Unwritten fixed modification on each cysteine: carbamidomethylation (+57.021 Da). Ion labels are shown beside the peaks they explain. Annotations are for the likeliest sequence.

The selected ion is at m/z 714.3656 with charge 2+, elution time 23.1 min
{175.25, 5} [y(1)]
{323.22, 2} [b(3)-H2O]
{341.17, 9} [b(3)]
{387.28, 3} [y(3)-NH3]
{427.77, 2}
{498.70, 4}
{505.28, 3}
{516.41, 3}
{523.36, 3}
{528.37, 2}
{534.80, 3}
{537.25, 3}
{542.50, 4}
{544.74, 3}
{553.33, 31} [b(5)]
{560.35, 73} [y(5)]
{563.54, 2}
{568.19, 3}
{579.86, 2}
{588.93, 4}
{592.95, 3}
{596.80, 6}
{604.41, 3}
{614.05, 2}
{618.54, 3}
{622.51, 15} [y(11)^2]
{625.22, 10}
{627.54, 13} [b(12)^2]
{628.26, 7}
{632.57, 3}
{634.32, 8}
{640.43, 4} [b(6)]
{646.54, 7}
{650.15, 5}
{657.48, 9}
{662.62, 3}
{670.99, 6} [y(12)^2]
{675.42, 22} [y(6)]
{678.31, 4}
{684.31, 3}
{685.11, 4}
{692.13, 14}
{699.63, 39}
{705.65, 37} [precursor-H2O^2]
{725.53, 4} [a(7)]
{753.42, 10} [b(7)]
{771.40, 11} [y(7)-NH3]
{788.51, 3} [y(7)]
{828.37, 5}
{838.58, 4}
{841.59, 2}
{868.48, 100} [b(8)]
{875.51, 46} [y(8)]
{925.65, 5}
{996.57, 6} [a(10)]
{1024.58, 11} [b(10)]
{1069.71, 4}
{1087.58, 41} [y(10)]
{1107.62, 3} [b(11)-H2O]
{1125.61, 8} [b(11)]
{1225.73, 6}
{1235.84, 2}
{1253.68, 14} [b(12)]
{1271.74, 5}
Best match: SPRPDSLN[+0.9840]GVTQR (confidence 0.99)
Elemental formula: C58H98N20O22
Share of listed intensity explained: 70%
Bond coverage: 10 of 12
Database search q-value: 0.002
Neutral mass: 1426.717 Da

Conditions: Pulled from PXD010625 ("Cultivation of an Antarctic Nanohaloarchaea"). Experimental condition: run type: fraction series; organism: Candidatus Nanohaloarchaeum antarcticus with Halorubrum lacusprofundi (enrichment co-culture); material: cells (whole cell protein extract); extract: SDS-PAGE gel slice, in-gel trypsin digest; fraction: gel slice 175-315 kDa. Cleaved with trypsin. Instrument used: Orbitrap Fusion Lumos. Low-resolution MS/MS; allow 0.5 m/z on fragment masses.